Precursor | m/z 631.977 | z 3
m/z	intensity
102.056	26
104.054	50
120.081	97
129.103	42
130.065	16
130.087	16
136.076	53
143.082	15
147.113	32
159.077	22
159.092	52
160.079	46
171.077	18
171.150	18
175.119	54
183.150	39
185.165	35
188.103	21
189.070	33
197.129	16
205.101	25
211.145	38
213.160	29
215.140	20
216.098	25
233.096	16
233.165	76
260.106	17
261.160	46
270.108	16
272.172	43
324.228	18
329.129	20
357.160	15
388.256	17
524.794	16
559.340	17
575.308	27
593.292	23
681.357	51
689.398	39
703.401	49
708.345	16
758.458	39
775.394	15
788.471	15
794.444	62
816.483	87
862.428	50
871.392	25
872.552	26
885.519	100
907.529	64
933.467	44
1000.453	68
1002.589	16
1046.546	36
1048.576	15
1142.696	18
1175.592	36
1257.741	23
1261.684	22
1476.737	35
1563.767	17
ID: NTGDAFIELASEEDVKR
Match confidence: highly likely
PTMs: none
Monoisotopic mass: 1892.9116 Da
Matched intensity: 19%
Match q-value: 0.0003
Organism: Trypanosoma brucei
Order not fixed by the main ion series: N1-T2, G3-I7, E12-K16
Peak assignments: y1 +R (175.119), y6 (775.394), y7 +S (862.428), y8 +A (933.467), y9 +L (1046.546), y10 +E (1175.592), b2 +NT (216.098), a2 (188.103), immonium E (102.056), immonium F (120.081)

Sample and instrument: Organism: Trypanosoma brucei. The sample: material: cells; time: bloodstream form. Digestion was done with trypsin. Recorded on Q Exactive. Charge deconvolution was applied to those fragments whose charge was readable.